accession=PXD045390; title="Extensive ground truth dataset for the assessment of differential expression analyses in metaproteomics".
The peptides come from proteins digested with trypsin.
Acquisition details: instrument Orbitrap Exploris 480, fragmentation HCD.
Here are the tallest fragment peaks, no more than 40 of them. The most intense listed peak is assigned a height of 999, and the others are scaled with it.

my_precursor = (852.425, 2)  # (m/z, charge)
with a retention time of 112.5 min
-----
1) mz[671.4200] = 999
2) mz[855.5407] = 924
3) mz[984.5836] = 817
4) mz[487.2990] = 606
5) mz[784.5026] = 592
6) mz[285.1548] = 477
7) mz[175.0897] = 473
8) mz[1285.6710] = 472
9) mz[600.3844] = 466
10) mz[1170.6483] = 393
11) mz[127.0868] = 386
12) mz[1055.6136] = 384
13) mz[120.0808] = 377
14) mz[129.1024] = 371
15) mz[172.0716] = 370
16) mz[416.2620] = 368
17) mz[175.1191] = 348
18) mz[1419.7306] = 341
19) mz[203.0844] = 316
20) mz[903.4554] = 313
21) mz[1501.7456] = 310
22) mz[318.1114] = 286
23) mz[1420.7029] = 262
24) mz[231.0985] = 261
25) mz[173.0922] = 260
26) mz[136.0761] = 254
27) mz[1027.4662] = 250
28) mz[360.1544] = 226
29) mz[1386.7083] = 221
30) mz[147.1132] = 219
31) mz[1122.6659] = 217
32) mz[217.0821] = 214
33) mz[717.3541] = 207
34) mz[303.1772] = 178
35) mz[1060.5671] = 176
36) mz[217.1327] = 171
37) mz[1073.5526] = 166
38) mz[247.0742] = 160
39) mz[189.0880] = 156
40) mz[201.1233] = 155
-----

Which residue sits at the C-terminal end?
Arginine, R.

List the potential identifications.
AMDTDDAEALALALQR
Certainty: probable

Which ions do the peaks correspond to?
175.0897 -> a(2); 175.1191 -> y(1); 189.0880 -> int. DT-CO; 203.0844 -> b(2); 217.0821 -> int. DT; 247.0742 -> int. MD; 303.1772 -> y(2); 318.1114 -> b(3); 416.2620 -> y(3); 487.2990 -> y(4); 600.3844 -> y(5); 671.4200 -> y(6); 784.5026 -> y(7); 855.5407 -> y(8); 984.5836 -> y(9); 1055.6136 -> y(10); 1170.6483 -> y(11); 1285.6710 -> y(12); 1501.7456 -> y(14)

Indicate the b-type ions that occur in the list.
b2 and b3.

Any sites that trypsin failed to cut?
No, none.

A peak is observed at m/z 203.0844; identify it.
m/z 203.0844, ion b(2), the first 2 residues (AM), charge 1+.

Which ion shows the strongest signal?
m/z: 671.4200 | Ion: y(6) | Description: the last 6 residues (ALALQR), charge 1+